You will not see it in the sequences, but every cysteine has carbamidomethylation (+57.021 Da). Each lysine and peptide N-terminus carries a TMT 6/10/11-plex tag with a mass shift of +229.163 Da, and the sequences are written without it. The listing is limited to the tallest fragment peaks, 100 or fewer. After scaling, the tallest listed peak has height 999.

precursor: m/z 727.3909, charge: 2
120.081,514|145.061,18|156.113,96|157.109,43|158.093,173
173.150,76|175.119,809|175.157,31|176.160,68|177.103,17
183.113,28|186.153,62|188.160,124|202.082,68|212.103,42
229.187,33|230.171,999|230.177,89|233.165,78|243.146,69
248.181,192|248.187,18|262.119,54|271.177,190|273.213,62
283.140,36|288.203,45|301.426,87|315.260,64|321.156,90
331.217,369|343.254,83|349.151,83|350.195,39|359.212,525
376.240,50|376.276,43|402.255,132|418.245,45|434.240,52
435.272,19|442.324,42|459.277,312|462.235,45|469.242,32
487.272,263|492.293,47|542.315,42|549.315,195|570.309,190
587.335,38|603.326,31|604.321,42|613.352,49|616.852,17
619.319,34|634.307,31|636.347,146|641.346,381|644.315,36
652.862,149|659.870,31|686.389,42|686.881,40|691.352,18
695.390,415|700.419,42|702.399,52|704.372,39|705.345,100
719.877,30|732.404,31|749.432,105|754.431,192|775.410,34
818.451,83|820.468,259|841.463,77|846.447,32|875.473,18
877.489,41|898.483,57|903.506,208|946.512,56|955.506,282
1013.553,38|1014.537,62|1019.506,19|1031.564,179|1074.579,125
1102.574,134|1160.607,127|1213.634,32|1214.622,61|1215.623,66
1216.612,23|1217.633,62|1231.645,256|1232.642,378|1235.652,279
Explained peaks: 175.12 y(1) +R | 288.20 y(2) +I | 435.27 y(3) +F | 492.29 y(4) +G | 549.32 y(5) +G | 636.35 y(6) +S | 749.43 y(7) +I | 820.47 y(8) +A | 359.21 b(1) +E | 487.27 b(2) +Q | 634.31 b(3) +M[Oxidation] | 705.35 b(4) +A | 1019.51 b(8) | 157.11 y(1)-H2O | 158.09 y(1)-NH3 | 271.18 y(2)-NH3 | 418.25 y(3)-NH3 | 619.32 y(6)-NH3 | 732.40 y(7)-NH3 | 903.51 y(9)-CH4SO | 1031.56 y(10)-CH4SO | 570.31 b(3)-CH4SO | 641.35 b(4)-CH4SO | 754.43 b(5)-CH4SO | 841.46 b(6)-CH4SO | 898.48 b(7)-CH4SO | 955.51 b(8)-CH4SO | 1102.57 b(9)-CH4SO | 331.22 a(1) | 459.28 a(2) | 695.39 precursor-CH4SO++ | 202.08 int. SGG | 262.12 int. GGF | 349.15 int. SGGF | 120.08 immonium F | 230.17 whole tag
Proposed peptides:
1. EQM[Oxidation]AISGGFIR (99%)
Modified residues: oxidation on M3
Molecular formula: C60[13C]4H105N16[15N]O19S
Precursor error: +5.1 ppm
Bond coverage: 10 of 10
Protein match: Synaptosomal-associated protein 25 (Snap25, P60879)
Order taken from the database: none

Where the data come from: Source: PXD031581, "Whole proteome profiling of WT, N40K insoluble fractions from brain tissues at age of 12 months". In terms of species, the sample is from Mus musculus. Digestion protease: trypsin. The peptide ions were fragmented by HCD; the mass spectrometer was Q Exactive HF.